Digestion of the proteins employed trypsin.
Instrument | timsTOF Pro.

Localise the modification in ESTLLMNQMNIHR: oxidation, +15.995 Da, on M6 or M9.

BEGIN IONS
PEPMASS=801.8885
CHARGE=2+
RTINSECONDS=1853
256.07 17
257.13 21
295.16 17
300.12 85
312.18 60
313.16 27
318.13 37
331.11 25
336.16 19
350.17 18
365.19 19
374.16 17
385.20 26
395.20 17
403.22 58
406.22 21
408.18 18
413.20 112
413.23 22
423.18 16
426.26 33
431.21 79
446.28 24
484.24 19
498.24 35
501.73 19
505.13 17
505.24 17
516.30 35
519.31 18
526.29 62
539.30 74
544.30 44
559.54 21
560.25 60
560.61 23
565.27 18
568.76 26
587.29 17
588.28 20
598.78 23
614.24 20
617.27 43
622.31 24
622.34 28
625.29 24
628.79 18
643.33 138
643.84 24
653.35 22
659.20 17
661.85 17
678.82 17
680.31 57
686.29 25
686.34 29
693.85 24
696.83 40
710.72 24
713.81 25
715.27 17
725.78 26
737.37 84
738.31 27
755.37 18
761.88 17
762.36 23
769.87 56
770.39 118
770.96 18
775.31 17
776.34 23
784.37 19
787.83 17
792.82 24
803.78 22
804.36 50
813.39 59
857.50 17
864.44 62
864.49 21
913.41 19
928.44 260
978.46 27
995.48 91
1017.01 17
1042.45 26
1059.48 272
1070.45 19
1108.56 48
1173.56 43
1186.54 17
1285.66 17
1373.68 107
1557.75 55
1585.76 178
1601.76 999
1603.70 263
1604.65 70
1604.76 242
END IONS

The ion evidence from y5 at 686.34 and y7 at 928.44 matches a modified M9 and not a modification on M6. The peptide is ESTLLMNQM(ox)NIHR, with the modification on M9.

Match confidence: 99%
Peak annotations:
  295.16 y2-17
  300.12 b3-18
  312.18 y2
  318.13 b3
  365.19 internal-NIH
  403.22 a4
  413.20 b4-18
  431.21 b4
  516.30 a5
  526.29 b5-18
  539.30 y4
  544.30 b5
  622.34 y5-64
  643.33 y10^2
  661.85 y11-64^2
  686.34 y5
  693.85 y11^2
  737.37 y12^2
  864.44 y7-64
  928.44 y7
  995.48 y8-64
  1042.45 y8-17
  1059.48 y8
  1108.56 y9-64
  1285.66 y10